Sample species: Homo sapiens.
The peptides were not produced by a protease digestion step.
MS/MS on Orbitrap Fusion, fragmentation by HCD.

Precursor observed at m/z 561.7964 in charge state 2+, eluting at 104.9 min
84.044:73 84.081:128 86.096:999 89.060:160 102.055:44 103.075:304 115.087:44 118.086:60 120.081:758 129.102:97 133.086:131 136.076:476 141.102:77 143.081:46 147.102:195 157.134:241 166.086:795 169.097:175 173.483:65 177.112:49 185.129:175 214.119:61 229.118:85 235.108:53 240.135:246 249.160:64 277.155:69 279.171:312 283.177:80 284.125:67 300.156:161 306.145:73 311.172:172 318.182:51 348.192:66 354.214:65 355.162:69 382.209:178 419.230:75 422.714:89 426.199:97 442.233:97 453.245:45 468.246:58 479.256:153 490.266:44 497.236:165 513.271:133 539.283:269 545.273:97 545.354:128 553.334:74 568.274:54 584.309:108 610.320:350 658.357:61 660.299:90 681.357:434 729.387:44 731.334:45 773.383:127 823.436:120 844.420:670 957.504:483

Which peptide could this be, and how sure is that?
ALDPAAAAYLF
Estimated confidence: confident

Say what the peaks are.
immonium L/I at 86.10 | AA-CO internal at 115.09 | immonium F at 120.08 | immonium Y at 136.08 | PA-CO internal at 141.10 | AA internal at 143.08 | a2 at 157.13 | y1 at 166.09 | PA internal at 169.10 | b2 at 185.13 | AAA internal at 214.12 | LD internal at 229.12 | AY internal at 235.11 | PAA internal at 240.14 | YL-CO internal at 249.16 | YL internal at 277.16 | y2 at 279.17 | DPA internal at 284.13 | b3 at 300.16 | AAY internal at 306.15 | PAAA internal at 311.17 | AYL internal at 348.19 | DPAA internal at 355.16 | PAAAA internal at 382.21 | AAYL internal at 419.23 | y3 at 442.23 | b5 at 468.25 | y4 at 513.27 | b6 at 539.28 | PAAAAY internal at 545.27 | y5 at 584.31 | b7 at 610.32 | b8 at 681.36 | y8 at 823.44 | b9 at 844.42 | b10 at 957.50